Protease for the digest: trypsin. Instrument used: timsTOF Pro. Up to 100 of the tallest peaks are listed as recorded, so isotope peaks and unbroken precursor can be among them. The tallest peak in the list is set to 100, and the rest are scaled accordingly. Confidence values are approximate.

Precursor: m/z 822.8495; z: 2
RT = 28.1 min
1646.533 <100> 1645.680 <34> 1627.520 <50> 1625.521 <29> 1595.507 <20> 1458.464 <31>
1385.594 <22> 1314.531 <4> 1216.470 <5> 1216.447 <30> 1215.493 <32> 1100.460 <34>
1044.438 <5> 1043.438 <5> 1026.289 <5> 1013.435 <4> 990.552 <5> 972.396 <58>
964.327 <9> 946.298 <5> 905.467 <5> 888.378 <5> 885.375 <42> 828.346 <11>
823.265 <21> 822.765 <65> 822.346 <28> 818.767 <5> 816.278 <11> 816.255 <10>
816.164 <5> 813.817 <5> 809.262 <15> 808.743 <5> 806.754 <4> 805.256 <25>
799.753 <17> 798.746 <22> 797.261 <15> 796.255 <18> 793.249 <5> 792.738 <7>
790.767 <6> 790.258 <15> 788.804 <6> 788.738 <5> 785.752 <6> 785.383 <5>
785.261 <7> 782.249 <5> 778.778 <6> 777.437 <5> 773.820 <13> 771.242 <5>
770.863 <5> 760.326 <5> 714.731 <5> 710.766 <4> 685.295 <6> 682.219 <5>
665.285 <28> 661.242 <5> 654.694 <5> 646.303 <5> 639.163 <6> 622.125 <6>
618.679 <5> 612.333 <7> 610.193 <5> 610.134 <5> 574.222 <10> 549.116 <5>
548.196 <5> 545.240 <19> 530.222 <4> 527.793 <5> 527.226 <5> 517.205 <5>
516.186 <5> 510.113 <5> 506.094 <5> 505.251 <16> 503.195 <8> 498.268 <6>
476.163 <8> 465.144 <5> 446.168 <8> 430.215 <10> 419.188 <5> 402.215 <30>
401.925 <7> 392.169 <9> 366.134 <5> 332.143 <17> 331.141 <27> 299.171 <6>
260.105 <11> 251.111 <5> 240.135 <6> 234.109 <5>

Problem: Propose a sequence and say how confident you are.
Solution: VC[Carbamidomethyl]AVDGASGYC[Carbamidomethyl]LGC[Carbamidomethyl]R (99%)

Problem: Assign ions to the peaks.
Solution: b2 at 260.105 | b3 at 331.141 | y3 at 392.169 | a4 at 402.215 | b4 at 430.215 | int(C[Carbamidomethyl]AVD) at 446.168 | y4 at 505.251 | b5-H2O at 527.226 | b5 at 545.240 | y5 at 665.285 | b8 at 760.326 | y6 at 828.346 | y7 at 885.375 | y8 at 972.396 | y9 at 1043.438 | y9+i at 1044.438 | y10 at 1100.460 | y11 at 1215.493 | y12 at 1314.531 | y13 at 1385.594